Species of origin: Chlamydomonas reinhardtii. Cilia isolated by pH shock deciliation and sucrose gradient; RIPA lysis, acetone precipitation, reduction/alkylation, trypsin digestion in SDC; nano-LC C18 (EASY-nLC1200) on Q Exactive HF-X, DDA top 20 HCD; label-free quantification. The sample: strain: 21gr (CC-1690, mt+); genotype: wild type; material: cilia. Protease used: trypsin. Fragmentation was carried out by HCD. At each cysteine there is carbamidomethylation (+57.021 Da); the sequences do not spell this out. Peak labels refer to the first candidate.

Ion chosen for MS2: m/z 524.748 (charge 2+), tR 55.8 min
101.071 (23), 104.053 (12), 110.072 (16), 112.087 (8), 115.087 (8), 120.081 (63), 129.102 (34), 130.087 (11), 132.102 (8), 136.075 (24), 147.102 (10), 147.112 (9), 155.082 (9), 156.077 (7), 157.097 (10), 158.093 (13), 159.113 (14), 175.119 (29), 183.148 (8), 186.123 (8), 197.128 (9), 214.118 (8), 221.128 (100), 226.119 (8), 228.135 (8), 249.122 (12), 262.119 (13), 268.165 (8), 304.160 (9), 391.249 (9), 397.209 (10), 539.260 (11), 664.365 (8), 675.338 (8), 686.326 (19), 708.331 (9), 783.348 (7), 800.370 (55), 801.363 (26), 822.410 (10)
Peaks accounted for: 175.119 y1 +R, 539.260 y4 +NYS, 686.326 y5 +F, 800.370 y6 +N, 249.122 b2 +TF, 158.093 y1-NH3, 783.348 y6-NH3, 221.128 a2, 262.119 internal FN, 112.087 imm(R-NH3), 120.081 imm(F), 136.075 imm(Y)
ID: TFNFNYSR, near certain
Modified residues: none
Matched intensity: 53%
Bond coverage: 4 of 7
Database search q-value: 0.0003
Protein: Uncharacterized protein (CHLRE_01g025400v5, A0A2K3E6E5)
Protein positions: 1295-1302
Specificity: one end was not made by the enzyme